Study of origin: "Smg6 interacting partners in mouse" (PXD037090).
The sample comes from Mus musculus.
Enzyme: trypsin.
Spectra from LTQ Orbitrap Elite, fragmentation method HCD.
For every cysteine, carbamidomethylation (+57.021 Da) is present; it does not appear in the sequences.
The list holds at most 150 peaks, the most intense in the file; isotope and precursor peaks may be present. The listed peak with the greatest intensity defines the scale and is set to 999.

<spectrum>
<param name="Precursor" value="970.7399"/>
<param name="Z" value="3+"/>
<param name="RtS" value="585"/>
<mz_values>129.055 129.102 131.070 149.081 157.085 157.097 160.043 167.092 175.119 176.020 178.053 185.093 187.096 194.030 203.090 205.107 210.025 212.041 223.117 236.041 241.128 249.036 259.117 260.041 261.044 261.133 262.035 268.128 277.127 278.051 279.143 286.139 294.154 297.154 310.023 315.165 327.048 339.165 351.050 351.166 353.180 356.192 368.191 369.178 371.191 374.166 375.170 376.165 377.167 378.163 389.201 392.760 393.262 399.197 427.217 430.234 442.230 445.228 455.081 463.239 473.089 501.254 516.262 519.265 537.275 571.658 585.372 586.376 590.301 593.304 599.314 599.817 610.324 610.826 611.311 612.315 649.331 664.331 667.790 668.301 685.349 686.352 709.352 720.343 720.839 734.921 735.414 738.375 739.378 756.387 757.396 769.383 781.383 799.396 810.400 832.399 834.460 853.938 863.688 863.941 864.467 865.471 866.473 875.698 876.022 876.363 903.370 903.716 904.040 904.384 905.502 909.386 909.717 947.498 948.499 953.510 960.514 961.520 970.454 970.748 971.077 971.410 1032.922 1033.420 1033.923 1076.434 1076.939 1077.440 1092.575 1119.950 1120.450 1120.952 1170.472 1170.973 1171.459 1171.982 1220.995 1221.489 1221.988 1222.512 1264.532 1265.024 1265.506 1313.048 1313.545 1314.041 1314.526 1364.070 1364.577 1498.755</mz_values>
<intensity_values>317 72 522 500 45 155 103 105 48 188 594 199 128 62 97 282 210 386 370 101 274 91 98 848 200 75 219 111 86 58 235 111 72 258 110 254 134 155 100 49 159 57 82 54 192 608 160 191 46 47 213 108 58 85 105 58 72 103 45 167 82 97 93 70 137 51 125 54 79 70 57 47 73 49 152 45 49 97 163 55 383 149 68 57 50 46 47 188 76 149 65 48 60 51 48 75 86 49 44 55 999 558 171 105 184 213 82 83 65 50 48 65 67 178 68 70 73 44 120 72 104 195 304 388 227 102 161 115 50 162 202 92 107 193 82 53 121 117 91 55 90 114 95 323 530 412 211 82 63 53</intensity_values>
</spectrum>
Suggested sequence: SPTPSTTSSPCASEADSGEEECRSQPR [0.90]
Modified residues: only the fixed ones
Precursor error: -2.1 ppm
Bonds covered: 9 of 26
Species: Mus musculus
Precursor neutral mass: 2909.198 Da
Assignments:
  175.12 y1
  667.79 y11++
  1032.92 y18++
  1076.43 y19++
  1119.95 y20++
  1170.47 y21++
  1221.00 y22++
  1313.05 y24++
  875.70 y24+++
  185.09 b2
  286.14 b3
  268.13 b3-H2O
  157.10 a2
  1033.42 y18++ M+1
  1033.92 y18++ M+2
  1076.94 y19++ M+1
  1077.44 y19++ M+2
  1120.45 y20++ M+1
  1120.95 y20++ M+2
  1170.97 y21++ M+1
  1221.49 y22++ M+1
  1221.99 y22++ M+2
  1313.55 y24++ M+1
  1314.04 y24++ M+2